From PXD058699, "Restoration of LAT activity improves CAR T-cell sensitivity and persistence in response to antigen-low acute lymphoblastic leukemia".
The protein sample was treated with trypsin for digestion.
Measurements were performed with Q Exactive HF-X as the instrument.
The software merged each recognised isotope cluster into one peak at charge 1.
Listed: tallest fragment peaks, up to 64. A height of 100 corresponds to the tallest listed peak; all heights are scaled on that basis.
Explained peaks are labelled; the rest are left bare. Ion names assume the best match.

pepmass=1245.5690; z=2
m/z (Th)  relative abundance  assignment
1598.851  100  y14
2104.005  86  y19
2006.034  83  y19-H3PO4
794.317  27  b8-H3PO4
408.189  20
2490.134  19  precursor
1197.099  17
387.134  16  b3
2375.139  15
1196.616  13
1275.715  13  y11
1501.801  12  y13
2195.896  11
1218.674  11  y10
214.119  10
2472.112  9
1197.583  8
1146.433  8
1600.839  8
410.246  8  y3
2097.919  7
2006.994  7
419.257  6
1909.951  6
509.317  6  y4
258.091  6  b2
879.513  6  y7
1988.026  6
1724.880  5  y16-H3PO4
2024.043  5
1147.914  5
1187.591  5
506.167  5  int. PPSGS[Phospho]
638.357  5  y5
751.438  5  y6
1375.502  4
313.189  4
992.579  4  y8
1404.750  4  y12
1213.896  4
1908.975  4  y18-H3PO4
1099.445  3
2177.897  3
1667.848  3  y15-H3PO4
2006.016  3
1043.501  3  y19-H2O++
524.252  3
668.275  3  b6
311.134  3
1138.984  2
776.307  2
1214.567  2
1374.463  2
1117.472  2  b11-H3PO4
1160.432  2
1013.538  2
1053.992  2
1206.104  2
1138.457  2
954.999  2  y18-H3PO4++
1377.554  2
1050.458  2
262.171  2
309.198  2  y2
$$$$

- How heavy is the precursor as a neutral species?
  2489.123 Da, the result of (m/z minus 1.00728) times 2.

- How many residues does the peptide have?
  22 residues long.

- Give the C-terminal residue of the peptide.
  Arginine, symbol R.

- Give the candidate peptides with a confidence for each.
  C[Carbamidomethyl]PEPPSGS[Phospho]PPEGPEIQLEVTQR[Label:13C(6)]
Estimated confidence: secure
Other possibilities: none in contention

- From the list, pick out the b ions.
  b2, b3 and b6.